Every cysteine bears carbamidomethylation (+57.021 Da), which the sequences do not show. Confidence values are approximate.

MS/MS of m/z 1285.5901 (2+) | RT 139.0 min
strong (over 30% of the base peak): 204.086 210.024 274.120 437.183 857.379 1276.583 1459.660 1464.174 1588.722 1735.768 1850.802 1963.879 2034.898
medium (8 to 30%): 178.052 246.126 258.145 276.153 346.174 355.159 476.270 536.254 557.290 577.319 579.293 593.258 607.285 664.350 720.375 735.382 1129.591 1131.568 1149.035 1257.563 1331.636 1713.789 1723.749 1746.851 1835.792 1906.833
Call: LCYVALDFEQEMATAAASTSLEK with a sodium ion in place of a proton (+21.982 Da) (unlocalised)
Reliability: fairly high
Measured neutral mass: 2569.166 Da
Matched peaks:
m/z 246.126: a2+
m/z 258.145: y2-H2O+
m/z 274.120: b2+
m/z 276.153: y2+
m/z 437.183: b3+
m/z 476.270: y4+
m/z 536.254: b4+
m/z 577.319: y5+
m/z 579.293: a5+
m/z 607.285: b5+
m/z 664.350: y6+
m/z 720.375: b6+
m/z 735.382: y7+
m/z 1149.035: y21++
m/z 1276.583: p-H2O++
m/z 1331.636: y13+
m/z 1459.660: y14+
m/z 1588.722: y15+
m/z 1735.768: y16+
m/z 1835.792: b16+
m/z 1850.802: y17+
m/z 1906.833: b17+
m/z 1963.879: y18+
m/z 2034.898: y19+

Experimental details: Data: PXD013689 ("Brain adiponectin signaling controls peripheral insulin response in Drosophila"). In terms of species, the sample is from Drosophila melanogaster. Anti-Myc µMACS immunoprecipitation from whole larval lysate, SDS elution, trypsin digestion, nanoLC-MS/MS on EASY-nLC 1000 with Q Exactive Plus; Mascot/Proline identification, spectral-count quantification with an edgeR negative-binomial test. Sample details: material: whole larvae lysate; extract: anti-Myc immunoprecipitation. Protease for the digest: trypsin.